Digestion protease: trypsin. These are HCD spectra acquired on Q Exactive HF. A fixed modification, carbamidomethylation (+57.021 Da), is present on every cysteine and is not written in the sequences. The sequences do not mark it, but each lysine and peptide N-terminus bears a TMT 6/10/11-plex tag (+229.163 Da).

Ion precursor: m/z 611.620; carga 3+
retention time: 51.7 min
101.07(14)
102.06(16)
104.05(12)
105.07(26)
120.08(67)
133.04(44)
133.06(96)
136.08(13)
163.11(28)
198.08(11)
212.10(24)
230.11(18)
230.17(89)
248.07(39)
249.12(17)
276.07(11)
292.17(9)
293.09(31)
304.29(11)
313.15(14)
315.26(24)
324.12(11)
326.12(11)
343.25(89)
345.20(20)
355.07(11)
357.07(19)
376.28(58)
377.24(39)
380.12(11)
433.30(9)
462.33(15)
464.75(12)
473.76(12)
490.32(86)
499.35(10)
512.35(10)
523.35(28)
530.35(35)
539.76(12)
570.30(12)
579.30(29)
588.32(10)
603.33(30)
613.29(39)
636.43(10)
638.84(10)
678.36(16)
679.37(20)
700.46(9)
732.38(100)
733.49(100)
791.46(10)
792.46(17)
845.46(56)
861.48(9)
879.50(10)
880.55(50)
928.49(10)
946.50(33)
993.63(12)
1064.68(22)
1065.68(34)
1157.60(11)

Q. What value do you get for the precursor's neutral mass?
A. Evaluating 3 × (m/z − 1.00728) gives 1831.838 Da.

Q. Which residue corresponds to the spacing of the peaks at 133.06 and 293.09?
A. The step is 160.03; cysteine (C) with carbamidomethylation has residue mass 160.03 and matches it.

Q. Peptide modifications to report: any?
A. Nope.

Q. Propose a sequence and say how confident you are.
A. FPEELTQTFMSCN
Certainty: almost certain, 99%

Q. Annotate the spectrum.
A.
133.06 → y1
293.09 → y2
380.12 → y3
377.24 → b1
603.33 → b3
732.38 → b4
845.46 → b5
946.50 → b6
276.07 → y2-17
928.49 → b6-18
1157.60 → b8-18
101.07 → immonium Q
102.06 → immonium E
104.05 → immonium M
120.08 → immonium F
133.04 → immonium C(cam)
230.17 → whole tag

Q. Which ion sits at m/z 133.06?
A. m/z 133.06, ion y1, the last residue (N), charge 1+.

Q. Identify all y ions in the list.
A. y1, y2 and y3.

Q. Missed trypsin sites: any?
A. It has none.

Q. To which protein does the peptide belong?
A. Elongation factor 1-gamma (Eef1g, Q68FR6), residues 328 to 340; the same sequence is also encoded elsewhere (other genes: 2).